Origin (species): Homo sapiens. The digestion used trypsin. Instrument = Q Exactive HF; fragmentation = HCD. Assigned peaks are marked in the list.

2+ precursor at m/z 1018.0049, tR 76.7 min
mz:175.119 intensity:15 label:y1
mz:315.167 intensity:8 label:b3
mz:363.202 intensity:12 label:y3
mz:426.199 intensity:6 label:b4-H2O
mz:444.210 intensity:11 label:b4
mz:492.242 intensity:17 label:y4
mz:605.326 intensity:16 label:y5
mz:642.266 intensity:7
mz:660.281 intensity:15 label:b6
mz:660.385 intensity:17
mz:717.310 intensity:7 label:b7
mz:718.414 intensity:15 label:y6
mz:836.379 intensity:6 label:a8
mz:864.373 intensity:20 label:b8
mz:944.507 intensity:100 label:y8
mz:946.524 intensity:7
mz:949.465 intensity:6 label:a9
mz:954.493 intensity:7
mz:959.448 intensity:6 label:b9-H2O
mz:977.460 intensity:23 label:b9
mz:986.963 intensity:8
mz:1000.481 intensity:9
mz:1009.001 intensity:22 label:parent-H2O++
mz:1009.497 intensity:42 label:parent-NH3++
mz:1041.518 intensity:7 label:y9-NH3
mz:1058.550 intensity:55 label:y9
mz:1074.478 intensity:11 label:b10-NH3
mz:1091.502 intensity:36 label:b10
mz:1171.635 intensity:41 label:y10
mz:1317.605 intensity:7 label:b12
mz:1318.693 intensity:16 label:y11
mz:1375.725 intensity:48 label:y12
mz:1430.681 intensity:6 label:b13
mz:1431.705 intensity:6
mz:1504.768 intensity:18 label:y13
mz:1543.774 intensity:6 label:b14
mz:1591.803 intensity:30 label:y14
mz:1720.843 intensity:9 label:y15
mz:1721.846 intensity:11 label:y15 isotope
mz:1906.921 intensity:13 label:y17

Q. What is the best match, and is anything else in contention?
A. KGEESEGFLNPELLETSR
P(correct): 99%
Could also be: n/a

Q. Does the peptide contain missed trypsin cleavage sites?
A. The number of missed sites is 1: after K1.

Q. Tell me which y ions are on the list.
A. y1, y3, y4, y5, y6, y8, y9, y10, y11, y12, y13, y14, y15 and y17.